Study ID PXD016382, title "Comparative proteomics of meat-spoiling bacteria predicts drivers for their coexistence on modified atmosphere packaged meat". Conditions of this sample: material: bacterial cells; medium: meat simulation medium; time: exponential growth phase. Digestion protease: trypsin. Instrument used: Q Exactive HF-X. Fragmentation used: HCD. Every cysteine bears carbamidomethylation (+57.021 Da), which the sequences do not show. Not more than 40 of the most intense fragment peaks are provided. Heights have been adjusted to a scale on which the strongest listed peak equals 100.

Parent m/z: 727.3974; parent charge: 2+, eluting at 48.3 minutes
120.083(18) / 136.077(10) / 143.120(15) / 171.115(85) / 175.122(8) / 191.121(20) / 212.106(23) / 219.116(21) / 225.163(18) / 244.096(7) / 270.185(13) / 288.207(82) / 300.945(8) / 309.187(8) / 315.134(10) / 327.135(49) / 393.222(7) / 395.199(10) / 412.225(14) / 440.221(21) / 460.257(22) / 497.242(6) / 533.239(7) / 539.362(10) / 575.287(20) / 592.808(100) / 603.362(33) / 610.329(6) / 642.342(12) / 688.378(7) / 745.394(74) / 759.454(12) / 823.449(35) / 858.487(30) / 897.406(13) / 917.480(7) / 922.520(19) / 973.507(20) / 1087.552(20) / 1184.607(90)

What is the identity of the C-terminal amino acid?
R = arginine.

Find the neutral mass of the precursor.
By the relation M = (m/z − 1.00728) × 2, M is 1452.780 Da.

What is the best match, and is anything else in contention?
VAVPNDIGIDGDIR (almost certain)

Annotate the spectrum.
175.12,y_1
288.21,y_2
460.26,y_4
575.29,y_5
688.38,y_6
745.39,y_7
858.49,y_8
973.51,y_9
1087.55,y_10
1184.61,y_11
592.81,y_11++
642.34,y_12++
171.12,b_2
270.19,b_3
143.12,a_2
212.11,PN internal
327.14,PND internal
440.22,PNDI internal
497.24,PNDIG internal
610.33,PNDIGI internal
Probable co-eluting peptide: AFANEVGYPIM(ox)VK, 2+, precursor 727.88. Ions: b_2 219.12, y_3 393.22, b_5 533.24, y_5 603.36, y_7 823.45, y_8 922.52